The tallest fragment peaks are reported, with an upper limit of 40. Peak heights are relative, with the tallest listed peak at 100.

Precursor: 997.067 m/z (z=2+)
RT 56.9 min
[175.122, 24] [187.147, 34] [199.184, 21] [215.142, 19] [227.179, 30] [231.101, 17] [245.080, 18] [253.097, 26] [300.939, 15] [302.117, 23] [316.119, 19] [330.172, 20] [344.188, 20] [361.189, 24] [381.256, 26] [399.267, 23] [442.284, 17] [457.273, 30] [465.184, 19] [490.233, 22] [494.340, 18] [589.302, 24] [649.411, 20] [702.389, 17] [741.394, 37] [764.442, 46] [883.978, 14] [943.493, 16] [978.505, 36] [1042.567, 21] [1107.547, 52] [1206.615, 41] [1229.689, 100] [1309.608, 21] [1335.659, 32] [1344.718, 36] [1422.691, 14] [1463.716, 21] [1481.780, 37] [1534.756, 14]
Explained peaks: y1 at 175.122 | y11 at 1229.689 | y12 at 1344.718 | y13 at 1481.780 | y13(2+) at 741.394 | y16(2+) at 883.978 | b2 at 227.179 | b4 at 399.267 | b6 at 649.411 | b7 at 764.442 | b4-H2O at 381.256 | b5-H2O at 494.340 | a2 at 199.184 | internal ET at 231.101 | internal HD at 253.097 | internal LTE at 344.188
Top candidate: LLATIHDPETALTVLTER
Conf.: 90%
Not ruled out: none found
Modifications: none | Calculated monoisotopic mass: 1992.0892 Da | Share of listed intensity explained: 47% | Protein match: Porphobilinogen deaminase (hemC, A0A1D2LKC4) | Location: 215-232 | Organism: Brochothrix thermosphacta
Likely also present: TLDEAQEVEFEIVEGER, 2+, precursor 996.98. Ions: b2 at 215.142 | b3 at 330.172 | y3 at 361.189 | y4 at 490.233 | y5 at 589.302 | y6 at 702.389 | y8 at 978.505 | y9 at 1107.547 | y10 at 1206.615 | y11 at 1335.659 | y12 at 1463.716 | y13 at 1534.756

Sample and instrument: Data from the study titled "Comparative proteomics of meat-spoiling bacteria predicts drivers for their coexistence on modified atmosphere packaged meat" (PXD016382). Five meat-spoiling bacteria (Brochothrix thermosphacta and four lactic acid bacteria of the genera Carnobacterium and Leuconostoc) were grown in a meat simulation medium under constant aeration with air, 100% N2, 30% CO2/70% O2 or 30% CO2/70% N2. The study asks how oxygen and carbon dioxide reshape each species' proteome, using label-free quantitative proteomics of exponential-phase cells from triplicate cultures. Sample conditions: material: bacterial cells; medium: meat simulation medium; time: exponential growth phase. Cleaved with trypsin. Spectra from Q Exactive HF-X, fragmentation method HCD.